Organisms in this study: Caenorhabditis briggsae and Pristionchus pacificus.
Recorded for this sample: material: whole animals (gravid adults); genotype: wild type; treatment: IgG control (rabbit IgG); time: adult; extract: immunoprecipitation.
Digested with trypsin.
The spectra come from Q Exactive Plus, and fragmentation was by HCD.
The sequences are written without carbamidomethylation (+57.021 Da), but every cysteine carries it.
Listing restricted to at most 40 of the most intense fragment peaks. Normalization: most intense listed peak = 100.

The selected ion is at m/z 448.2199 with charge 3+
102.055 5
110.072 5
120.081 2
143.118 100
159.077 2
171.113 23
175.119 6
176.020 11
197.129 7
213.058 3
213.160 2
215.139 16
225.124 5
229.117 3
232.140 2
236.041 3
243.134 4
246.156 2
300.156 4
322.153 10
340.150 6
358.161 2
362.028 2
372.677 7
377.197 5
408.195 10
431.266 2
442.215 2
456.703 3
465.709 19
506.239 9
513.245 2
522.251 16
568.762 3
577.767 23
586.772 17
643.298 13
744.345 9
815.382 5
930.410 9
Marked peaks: y1 +R (175.119), y2 +A (246.156), y3 +M (377.197), y4 +E (506.239), y5 +H (643.298), y5^2+ (322.153), y6 +T (744.345), y6^2+ (372.677), y7 +A (815.382), y7^2+ (408.195), y8 +D (930.410), y8^2+ (465.709), y9^2+ +L (522.251), y10^2+ +E (586.772), b2 +GI (171.113), b3 +E (300.156), y8-H2O^2+ (456.703), y9-H2O^2+ (513.245), y10-H2O^2+ (577.767), a2 (143.118), parent-H2O^3+ (442.215), int IE-CO (215.139), int IE-H2O (225.124), int LD (229.117), int IE (243.134), int ELD-H2O (340.150), int ELD (358.161), immonium E (102.055), immonium H (110.072)
Proposed sequence: GIELDATHEMAR (prob. 0.99)
Precursor mass error: +2.4 ppm
Residues the ladder does not order: G1-I2